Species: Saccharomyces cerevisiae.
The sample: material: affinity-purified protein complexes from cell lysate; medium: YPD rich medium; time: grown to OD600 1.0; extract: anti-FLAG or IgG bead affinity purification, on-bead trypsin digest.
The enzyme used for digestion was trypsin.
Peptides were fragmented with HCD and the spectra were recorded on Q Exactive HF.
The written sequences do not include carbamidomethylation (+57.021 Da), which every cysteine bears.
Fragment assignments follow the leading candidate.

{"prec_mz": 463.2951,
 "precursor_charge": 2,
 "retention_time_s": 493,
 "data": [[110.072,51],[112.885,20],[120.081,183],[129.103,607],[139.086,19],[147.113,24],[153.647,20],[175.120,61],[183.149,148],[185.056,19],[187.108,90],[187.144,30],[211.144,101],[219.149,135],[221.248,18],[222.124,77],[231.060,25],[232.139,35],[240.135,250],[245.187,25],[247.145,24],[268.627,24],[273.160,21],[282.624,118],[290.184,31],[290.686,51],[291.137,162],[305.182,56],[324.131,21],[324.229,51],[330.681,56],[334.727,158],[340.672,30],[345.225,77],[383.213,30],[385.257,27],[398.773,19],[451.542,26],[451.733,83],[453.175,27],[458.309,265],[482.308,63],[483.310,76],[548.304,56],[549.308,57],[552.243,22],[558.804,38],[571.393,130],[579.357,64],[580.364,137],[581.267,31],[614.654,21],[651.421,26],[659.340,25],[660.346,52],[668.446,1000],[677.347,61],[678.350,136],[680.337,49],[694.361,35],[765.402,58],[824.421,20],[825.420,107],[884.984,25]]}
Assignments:
y1 +R 175.120
y2 +G 232.139
y3 +I 345.225
y4 +I 458.309
y5 +I 571.393
y6 +P 668.446
y6++ 334.727
y7++ +K 398.773
y6-NH3 651.421
b2-H2O 240.135
PII internal 324.229
Proposed peptide: EKPIIIGR, very high
Formula: C42H76N12O11
Intensity explained: 37%
Bond coverage: 7 of 7
Neutral mass: 924.576 Da
Stretches of unproven order: none